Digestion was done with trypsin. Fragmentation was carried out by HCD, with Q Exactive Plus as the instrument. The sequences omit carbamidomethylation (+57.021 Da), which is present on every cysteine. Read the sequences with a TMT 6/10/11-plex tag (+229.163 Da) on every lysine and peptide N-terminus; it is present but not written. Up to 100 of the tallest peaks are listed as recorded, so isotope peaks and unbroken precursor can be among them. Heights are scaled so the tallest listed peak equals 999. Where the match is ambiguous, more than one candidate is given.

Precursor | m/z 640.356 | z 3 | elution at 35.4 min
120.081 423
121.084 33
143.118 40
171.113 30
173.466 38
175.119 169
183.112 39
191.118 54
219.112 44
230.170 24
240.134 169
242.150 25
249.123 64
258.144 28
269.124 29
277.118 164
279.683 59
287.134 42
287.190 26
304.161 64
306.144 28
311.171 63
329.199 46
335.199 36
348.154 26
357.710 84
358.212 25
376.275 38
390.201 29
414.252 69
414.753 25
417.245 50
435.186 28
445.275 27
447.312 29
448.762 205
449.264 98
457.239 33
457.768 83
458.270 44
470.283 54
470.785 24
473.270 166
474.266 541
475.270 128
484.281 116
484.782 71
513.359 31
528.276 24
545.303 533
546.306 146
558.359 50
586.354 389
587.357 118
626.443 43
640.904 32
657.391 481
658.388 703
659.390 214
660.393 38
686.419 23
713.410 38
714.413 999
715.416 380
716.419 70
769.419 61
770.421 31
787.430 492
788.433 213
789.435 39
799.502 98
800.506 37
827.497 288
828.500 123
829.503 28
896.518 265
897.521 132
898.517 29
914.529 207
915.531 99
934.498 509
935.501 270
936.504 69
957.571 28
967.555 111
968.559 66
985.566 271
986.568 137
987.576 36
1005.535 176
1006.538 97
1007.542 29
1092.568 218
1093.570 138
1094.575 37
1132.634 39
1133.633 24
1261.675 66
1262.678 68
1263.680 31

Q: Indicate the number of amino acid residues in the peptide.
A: Peptide length = 16 residues.

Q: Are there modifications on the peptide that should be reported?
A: None.

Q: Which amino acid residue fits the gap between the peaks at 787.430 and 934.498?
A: The difference is 147.068, which corresponds to phenylalanine (F), residue mass 147.068.

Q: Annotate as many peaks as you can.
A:
  175.12 y1
  304.16 y2
  417.25 y3
  474.27 y4
  545.30 y5
  658.39 y6
  787.43 y7
  934.50 y8
  1005.54 y9
  1092.57 y10
  1262.68 y12
  287.19 b1
  473.27 b2
  586.35 b3
  657.39 b4
  714.41 b5
  827.50 b6
  914.53 b7
  985.57 b8
  1132.63 b9
  1261.68 b10
  287.13 y2-NH3
  457.24 y4-NH3
  528.28 y5-NH3
  769.42 y7-H2O
  896.52 b7-H2O
  967.56 b8-H2O
  445.28 a2
  558.36 a3
  686.42 a5
  799.50 a6
  957.57 a8
  143.12 int GL-CO
  171.11 int GL
  191.12 int AF-CO
  219.11 int AF
  240.13 int GLS-H2O
  242.15 int IAG
  249.12 int FE-CO
  258.14 int GLS
  277.12 int FE
  306.14 int SAF
  348.15 int AFE
  390.20 int FEL
  435.19 int SAFE
  120.08 immonium F
  230.17 tag ion
  121.08 immonium F M+1
  475.27 y4 M+1
  546.31 y5 M+1
  587.36 b3 M+1
  659.39 y6 M+1
  660.39 y6 M+2
  715.42 b5 M+1
  716.42 b5 M+2
  770.42 y7-H2O M+1
  788.43 y7 M+1
  789.44 y7 M+2
  800.51 a6 M+1
  828.50 b6 M+1
  829.50 b6 M+2
  897.52 b7-H2O M+1
  898.52 b7-H2O M+2
  915.53 b7 M+1
  935.50 y8 M+1
  936.50 y8 M+2
  968.56 b8-H2O M+1
  986.57 b8 M+1
  987.58 b8 M+2
  1006.54 y9 M+1
  1007.54 y9 M+2
  1093.57 y10 M+1
  1094.58 y10 M+2
  1133.63 b9 M+1
  1263.68 y12 M+1

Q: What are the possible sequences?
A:
1. GWIAGLSAFELAGLER (very strong)

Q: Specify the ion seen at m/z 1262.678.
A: m/z 1262.678 corresponds to y12, i.e. the last 12 residues (GLSAFELAGLER), charge 1+.

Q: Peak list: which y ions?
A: y1, y2, y3, y4, y5, y6, y7, y8, y9, y10 and y12.